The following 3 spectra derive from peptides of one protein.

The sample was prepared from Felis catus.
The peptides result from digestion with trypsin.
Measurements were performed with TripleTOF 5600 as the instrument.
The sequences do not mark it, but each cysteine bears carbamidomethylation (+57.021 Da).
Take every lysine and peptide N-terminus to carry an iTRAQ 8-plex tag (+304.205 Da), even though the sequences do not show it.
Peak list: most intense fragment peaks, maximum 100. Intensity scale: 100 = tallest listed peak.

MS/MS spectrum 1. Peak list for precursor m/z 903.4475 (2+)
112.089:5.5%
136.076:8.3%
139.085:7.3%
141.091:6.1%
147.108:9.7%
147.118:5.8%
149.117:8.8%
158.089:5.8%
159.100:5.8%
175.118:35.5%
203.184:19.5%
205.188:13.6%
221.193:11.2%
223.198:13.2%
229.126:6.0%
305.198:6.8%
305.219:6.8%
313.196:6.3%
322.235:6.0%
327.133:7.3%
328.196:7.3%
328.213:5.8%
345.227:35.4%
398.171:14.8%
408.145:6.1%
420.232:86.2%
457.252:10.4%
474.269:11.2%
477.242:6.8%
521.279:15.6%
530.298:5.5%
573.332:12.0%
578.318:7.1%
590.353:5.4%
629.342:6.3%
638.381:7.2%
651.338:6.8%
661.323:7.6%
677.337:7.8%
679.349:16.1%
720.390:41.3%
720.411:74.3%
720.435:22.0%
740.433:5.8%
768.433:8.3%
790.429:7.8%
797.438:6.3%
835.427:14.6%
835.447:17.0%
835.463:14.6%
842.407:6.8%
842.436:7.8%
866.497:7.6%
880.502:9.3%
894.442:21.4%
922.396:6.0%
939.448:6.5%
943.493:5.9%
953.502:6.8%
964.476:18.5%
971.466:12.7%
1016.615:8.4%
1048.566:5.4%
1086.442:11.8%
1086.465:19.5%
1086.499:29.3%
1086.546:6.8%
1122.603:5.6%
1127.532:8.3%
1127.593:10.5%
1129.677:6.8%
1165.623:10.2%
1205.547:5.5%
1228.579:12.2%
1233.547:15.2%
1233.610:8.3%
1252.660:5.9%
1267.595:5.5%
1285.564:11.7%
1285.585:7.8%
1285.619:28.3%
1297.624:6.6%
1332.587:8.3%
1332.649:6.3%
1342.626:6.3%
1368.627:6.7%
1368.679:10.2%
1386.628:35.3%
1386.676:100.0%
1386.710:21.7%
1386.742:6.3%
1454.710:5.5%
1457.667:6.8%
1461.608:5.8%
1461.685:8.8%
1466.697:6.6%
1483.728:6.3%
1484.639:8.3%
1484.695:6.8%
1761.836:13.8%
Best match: DTGTYEDFVEGLR [almost certain, 99%]
Assignments: 1386.676 -> y12; 420.232 -> b1; 720.411 -> y6; 175.118 -> y1; 345.227 -> y3; 1086.499 -> b7; 1285.619 -> y11; 894.442 -> prec-H2O++; 964.476 -> y8; 679.349 -> b4; 521.279 -> b2; 1233.547 -> b8; 835.427 -> y7; 971.466 -> b6; 1228.579 -> y10; 573.332 -> y5; 474.269 -> y4; 1461.685 -> b10; 136.076 -> immonium Y; 1127.532 -> y9; 328.196 -> y3-NH3; 578.318 -> b3; 842.407 -> b5; 1368.627 -> y12-H2O; 1332.649 -> b9; 158.089 -> y1-NH3; 1267.595 -> y11-H2O

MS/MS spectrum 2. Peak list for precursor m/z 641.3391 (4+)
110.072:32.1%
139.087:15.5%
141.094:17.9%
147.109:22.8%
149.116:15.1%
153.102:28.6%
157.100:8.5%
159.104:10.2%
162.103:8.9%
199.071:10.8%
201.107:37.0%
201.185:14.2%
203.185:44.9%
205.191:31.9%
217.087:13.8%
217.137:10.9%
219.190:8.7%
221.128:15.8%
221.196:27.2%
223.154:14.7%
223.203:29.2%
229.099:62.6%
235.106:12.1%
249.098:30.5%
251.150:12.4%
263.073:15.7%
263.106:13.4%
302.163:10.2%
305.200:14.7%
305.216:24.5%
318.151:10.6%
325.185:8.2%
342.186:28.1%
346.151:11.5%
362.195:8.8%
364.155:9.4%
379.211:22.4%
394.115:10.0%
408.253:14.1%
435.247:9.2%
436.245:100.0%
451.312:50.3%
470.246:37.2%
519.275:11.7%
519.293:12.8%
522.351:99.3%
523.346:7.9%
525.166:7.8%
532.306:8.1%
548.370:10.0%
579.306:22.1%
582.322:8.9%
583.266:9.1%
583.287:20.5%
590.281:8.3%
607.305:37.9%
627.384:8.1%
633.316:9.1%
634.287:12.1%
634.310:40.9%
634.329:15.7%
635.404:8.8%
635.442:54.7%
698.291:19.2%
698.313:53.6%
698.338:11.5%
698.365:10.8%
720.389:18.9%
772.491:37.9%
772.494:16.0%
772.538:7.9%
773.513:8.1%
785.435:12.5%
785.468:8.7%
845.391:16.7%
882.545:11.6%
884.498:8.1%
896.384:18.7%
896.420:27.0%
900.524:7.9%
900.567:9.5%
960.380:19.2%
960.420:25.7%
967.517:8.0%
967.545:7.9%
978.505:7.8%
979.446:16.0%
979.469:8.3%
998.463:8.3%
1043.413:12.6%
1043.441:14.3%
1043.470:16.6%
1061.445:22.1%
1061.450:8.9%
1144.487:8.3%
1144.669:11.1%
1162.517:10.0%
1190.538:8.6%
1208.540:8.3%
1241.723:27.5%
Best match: MM(+15.99)DFDTFLPMLQHIAK [highly likely, 95%] / M(+15.99)MDFDTFLPMLQHIAK [less likely, 5%]
The site of the modification is ambiguous.
Assignments for the first candidate: 436.245 -> b1; 522.351 -> y2; 635.442 -> y3; 698.313 -> b3; 451.312 -> y1; 634.310 -> b3-CH4SO; 110.072 -> immonium H; 1241.723 -> y8; 960.420 -> b5; 583.287 -> b2; 845.391 -> b4; 772.494 -> y4; 1043.441 -> b6-H2O; 408.253 -> a1; 1144.669 -> y7; 900.567 -> y5; 1061.450 -> b6; 1190.538 -> b7-H2O; 1208.540 -> b7; 525.166 -> M(+15.99)DFD internal

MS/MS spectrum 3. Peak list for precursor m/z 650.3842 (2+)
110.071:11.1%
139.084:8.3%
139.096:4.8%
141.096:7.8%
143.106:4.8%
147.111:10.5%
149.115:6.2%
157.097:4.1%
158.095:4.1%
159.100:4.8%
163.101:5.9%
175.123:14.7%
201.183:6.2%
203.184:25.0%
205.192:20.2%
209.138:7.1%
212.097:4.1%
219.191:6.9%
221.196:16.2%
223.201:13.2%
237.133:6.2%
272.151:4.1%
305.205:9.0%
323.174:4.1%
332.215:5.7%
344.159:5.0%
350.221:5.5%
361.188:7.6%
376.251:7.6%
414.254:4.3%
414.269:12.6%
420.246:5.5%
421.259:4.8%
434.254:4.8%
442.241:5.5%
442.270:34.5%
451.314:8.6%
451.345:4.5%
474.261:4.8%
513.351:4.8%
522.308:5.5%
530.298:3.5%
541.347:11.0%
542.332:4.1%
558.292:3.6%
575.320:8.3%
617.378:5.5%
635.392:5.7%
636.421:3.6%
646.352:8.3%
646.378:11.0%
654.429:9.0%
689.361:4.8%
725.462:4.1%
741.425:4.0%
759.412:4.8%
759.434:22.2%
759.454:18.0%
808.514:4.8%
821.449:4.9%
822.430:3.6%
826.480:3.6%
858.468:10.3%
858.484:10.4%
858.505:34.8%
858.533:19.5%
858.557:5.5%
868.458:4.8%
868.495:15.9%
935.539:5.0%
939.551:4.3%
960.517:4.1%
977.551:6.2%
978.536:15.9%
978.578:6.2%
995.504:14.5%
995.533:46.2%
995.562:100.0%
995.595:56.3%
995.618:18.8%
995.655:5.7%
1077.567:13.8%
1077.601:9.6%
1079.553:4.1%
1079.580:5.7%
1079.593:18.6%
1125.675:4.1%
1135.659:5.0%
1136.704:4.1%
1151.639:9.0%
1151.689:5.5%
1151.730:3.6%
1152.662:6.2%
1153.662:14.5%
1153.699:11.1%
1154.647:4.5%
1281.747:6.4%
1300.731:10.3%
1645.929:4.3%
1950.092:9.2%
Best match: HVLATLGER [almost certain, 99%]
Assignments: 858.505 -> y8; 442.270 -> b1; 759.434 -> y7; 414.269 -> a1; 110.071 -> immonium H; 541.347 -> b2; 654.429 -> b3; 575.320 -> y5; 646.352 -> y6; 361.188 -> y3; 344.159 -> y3-NH3; 808.514 -> b5-H2O; 474.261 -> y4; 513.351 -> a2; 158.095 -> y1-NH3; 725.462 -> b4; 1125.675 -> b8; 741.425 -> y7-H2O; 636.421 -> b3-H2O; 558.292 -> y5-NH3

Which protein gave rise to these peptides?
Myosin light chain 3 (MYL3, A0ABI8AJM9).

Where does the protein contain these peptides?
MMDFDTFLPMLQHIAK (118-133), DTGTYEDFVEGLR (136-148), HVLATLGER (165-173).

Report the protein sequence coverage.
They cover 19% of the protein, 38 of its 205 residues.